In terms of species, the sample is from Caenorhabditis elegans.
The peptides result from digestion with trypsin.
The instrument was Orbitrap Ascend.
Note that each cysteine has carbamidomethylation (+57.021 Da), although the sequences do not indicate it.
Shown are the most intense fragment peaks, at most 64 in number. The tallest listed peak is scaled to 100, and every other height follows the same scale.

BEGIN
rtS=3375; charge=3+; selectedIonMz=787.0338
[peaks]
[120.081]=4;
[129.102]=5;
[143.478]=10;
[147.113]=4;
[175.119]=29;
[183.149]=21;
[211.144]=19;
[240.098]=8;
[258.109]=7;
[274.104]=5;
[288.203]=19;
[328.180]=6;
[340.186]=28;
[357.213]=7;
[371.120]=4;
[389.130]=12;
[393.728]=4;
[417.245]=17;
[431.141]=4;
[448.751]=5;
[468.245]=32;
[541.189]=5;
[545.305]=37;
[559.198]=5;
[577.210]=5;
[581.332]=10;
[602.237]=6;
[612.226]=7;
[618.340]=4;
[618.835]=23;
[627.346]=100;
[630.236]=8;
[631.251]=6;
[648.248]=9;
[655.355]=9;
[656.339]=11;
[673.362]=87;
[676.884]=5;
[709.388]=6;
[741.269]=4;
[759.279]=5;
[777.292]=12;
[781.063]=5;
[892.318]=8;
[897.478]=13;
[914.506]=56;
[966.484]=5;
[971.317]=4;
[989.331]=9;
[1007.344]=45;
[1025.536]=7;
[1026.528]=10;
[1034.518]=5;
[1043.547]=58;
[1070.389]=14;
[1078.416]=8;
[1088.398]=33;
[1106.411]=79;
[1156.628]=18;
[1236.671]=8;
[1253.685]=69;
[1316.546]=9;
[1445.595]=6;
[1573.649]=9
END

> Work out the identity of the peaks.
mz,ion
175.119,y1+
288.203,y2+
417.245,y3+
545.305,y4+
673.362,y5+
393.728,y6++
914.506,y7+
1043.547,y8+
1156.628,y9+
1253.685,y10+
627.346,y10++
676.884,y11++
274.104,b3+
389.130,b4+
577.210,b6+
648.248,b7+
777.292,b8+
892.318,b9+
1007.344,b10+
1106.411,b11+
1316.546,b13+
1445.595,b14+
1573.649,b15+
655.355,y5-H2O+
656.339,y5-NH3+
328.180,y5-H2O++
897.478,y7-NH3+
448.751,y7-H2O++
1025.536,y8-H2O+
1026.528,y8-NH3+
618.340,y10-H2O++
618.835,y10-NH3++
371.120,b4-H2O+
559.198,b6-H2O+
630.236,b7-H2O+
759.279,b8-H2O+
989.331,b10-H2O+
1088.398,b11-H2O+
1078.416,a11+
183.149,int(PL-CO)
211.144,int(PL)
240.098,int(EQ-H2O)
258.109,int(EQ)
340.186,int(PLE)
431.141,int(AEDD)
468.245,int(PLEQ)
581.332,int(PLEQI)
709.388,int(PLEQIQ)

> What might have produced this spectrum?
SGEDSTAEDDVPLEQIQQEIR, 0.99

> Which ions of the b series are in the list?
b3, b4, b6, b7, b8, b9, b10, b11, b13, b14 and b15.